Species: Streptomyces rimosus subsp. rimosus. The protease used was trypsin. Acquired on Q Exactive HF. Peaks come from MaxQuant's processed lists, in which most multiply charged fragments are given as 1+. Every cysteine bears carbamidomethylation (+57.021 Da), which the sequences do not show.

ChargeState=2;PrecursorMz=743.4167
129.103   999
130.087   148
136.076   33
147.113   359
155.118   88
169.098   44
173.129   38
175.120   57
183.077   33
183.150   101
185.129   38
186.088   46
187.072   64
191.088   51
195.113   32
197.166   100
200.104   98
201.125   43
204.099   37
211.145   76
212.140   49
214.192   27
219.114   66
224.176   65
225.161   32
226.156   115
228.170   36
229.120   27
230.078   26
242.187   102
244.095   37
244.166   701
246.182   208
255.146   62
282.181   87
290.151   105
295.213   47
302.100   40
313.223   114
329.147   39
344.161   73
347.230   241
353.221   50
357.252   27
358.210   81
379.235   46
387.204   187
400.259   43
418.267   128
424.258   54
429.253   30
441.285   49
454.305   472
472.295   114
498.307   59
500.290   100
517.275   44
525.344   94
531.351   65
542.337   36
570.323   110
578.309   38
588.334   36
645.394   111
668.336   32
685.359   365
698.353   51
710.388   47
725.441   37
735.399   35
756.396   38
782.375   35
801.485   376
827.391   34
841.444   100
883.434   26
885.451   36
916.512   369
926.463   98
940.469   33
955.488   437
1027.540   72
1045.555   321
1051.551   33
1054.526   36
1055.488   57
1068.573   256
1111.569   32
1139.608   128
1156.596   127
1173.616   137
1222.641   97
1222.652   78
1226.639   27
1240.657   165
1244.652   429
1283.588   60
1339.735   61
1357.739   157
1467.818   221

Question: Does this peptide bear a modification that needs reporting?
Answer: Yes, this peptide has deamidation on N6.

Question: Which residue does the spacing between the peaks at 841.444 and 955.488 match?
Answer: Gap: 114.044 | Match: asparagine (N) | Residue mass: 114.043

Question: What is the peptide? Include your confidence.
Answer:
1) KLAQEN[Deamidated]GVNLATVK | confident, 99%

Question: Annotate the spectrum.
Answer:
y(1)-H2O	129.103
y(1)-NH3	130.087
y(1)	147.113
TV-CO internal	173.129
LA internal	185.129
AQ internal	200.104
TV internal	201.125
a(2)	214.192
b(2)-H2O	224.176
b(2)-NH3	225.161
y(2)-H2O	228.170
b(2)	242.187
y(2)	246.182
b(3)-H2O	295.213
EN[Deamidated]G internal	302.100
b(3)	313.223
AQE internal	329.147
y(3)	347.230
y(4)-H2O	400.259
y(4)	418.267
b(4)-NH3	424.258
b(4)	441.285
y(5)	531.351
b(5)	570.323
y(11)-H2O++	578.309
y(6)	645.394
b(6)	685.359
y(8)	801.485
b(8)	841.444
y(9)	916.512
b(9)	955.488
y(10)-H2O	1027.540
y(10)	1045.555
b(10)-NH3	1051.551
b(10)	1068.573
b(11)	1139.608
y(11)-NH3	1156.596
y(11)	1173.616
b(12)-H2O	1222.641
y(12)-H2O	1226.639
b(12)	1240.657
y(12)	1244.652
b(13)	1339.735
y(13)	1357.739

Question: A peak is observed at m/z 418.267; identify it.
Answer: m/z 418.267 corresponds to y(4), i.e. the last 4 residues (ATVK), charge 1+.

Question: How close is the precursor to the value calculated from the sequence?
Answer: Calc. m/z 743.4172, error -0.7 ppm.

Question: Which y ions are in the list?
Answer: y1, y2, y3, y4, y5, y6, y8, y9, y10, y11, y12 and y13.